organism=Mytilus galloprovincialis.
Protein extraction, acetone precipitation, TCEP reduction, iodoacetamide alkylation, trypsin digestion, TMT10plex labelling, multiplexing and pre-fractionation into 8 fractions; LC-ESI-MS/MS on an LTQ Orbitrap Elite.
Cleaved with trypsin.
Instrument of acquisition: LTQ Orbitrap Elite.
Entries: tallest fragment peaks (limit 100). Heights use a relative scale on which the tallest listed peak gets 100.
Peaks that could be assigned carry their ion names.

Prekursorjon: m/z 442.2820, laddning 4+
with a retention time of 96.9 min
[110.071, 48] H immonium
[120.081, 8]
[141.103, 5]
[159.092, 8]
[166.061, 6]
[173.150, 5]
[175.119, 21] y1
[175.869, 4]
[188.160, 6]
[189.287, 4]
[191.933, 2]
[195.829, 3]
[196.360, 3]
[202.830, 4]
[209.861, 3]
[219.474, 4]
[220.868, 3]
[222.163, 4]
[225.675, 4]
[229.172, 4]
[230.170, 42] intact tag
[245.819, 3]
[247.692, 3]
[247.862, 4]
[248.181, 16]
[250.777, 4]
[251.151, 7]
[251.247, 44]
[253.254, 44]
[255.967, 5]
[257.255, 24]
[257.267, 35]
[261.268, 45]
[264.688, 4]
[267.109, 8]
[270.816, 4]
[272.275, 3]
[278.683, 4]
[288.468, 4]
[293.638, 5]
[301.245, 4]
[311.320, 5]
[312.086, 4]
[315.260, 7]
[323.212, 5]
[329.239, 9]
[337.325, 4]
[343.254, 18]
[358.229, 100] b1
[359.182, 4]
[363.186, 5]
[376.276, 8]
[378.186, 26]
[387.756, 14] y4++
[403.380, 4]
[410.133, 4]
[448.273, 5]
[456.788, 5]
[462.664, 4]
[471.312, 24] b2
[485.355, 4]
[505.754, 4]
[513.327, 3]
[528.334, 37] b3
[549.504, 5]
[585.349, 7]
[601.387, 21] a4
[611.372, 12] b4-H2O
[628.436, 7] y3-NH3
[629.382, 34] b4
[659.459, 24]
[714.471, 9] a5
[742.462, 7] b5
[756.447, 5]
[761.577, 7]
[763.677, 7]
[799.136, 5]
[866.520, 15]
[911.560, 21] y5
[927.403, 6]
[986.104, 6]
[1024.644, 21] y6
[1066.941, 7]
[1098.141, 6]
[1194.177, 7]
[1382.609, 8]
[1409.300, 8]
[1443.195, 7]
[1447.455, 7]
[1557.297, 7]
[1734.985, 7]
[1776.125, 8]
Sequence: (tmt)-QIGTLLHELK(tmt)R 99%
Elemental formula: C74[13C]8H142N20[15N]2O20
Monoisotopic mass: 1765.0980 Da
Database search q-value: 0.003
Neutral mass: 1765.099 Da